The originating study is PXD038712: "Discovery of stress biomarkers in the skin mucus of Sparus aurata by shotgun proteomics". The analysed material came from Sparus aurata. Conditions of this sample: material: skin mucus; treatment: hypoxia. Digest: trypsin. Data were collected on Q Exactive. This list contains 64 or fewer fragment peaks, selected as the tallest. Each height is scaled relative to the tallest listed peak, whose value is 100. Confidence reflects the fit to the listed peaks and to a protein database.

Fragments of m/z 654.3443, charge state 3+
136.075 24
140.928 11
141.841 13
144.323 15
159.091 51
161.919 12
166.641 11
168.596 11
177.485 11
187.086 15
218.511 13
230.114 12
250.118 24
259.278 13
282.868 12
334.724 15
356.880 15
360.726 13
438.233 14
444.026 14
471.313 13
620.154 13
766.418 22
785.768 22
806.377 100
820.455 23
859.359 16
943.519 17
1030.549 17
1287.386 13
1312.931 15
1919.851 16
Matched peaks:
438.233 → y3 +QYK
820.455 → y7
766.418 → b7
1030.549 → y9-18
136.075 → Y immonium
Call: VNGRPLEM[Oxidation]VEPATLQYK
How sure: uncertain